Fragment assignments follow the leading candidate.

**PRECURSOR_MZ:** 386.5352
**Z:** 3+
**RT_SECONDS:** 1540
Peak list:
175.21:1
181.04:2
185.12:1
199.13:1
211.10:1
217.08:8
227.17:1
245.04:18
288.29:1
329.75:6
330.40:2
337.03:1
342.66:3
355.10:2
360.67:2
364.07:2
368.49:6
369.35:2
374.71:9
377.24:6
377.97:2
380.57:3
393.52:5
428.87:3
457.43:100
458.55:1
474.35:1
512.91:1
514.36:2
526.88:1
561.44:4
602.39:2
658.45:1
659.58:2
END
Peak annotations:
- 514.36: y5
- 393.52: y8^2
- 428.87: y9^2
- 245.04: b2
- 355.10: b4-H2O
- 217.08: a2
- 457.43: y4 or y10^2
First choice: DEGATGIGGRPK
Match probability: 99%
Modifications: none; Chemical formula: C47H80N16O18; Error: +0.1 ppm; Intensity explained: 68%; Bonds covered: 4 of 11; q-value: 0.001; Order not shown by the fragments: D1-E2, T5-I7, G8-K12

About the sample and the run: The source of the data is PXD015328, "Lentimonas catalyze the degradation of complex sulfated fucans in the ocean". Sample details: organism: Lentimonas sp; material: cells; extract: soluble proteins, in-gel tryptic digest. Protein cleavage by trypsin. Instrument = LTQ Orbitrap; fragmentation = CID. MS2 resolution: low (0.5 m/z tolerance).